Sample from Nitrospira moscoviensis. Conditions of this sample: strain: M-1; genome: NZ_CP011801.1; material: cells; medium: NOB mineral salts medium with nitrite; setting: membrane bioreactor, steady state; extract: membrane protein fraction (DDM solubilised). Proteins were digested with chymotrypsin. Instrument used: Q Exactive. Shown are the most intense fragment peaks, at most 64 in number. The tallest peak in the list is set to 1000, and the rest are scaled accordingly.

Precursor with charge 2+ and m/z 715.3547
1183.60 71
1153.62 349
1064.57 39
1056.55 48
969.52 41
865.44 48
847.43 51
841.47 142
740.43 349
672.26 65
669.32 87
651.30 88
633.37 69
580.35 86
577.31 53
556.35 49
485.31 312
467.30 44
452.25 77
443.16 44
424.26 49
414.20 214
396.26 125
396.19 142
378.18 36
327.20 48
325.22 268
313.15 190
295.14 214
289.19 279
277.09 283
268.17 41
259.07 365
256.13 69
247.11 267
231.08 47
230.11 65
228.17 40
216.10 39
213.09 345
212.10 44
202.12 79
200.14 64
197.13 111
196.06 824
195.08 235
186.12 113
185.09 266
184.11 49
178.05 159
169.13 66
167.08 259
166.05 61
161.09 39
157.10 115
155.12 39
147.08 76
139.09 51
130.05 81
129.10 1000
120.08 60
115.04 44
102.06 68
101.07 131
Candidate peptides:
#1 EM[Oxidation]PSQTPSAPVKAA 99%
Mods: oxidation on M2; Calculated mass: 1428.6919 Da; Precursor mass error: +2.1 ppm; Share of listed intensity explained: 45%; Cleavages seen: 7 of 13; Protein match: Putative Cytochrome c (NITMOv2_0738, A0A0K2G8I9); Residues: 183-196; Protein's organism: Nitrospira moscoviensis; Measured neutral mass: 1428.695 Da; Termini: one end was not made by the enzyme; Residues the ladder does not order: E1-M2, P3-Q5, P7-S8, P10-V11
Peak annotations: immonium Q (101.07) | a(1) (102.06) | y(2) (161.09) | b(2)-CH4SO (213.09) | internal PSA (256.13) | b(2)-H2O (259.07) | internal APV (268.17) | b(2) (277.09) | y(3) (289.19) | internal PSQ-H2O (295.14) | internal PSQ (313.15) | internal PVK (325.22) | internal APVK (396.26) | internal PSQT (414.20) | b(4)-H2O (443.16) | internal PSAPV (452.25) | y(5) (485.31) | y(6) (556.35) | y(12)++ (577.31) | internal PSAPVK (580.35) | b(6)-H2O (672.26) | y(8) (740.43) | y(9) (841.47) | y(12) (1153.62)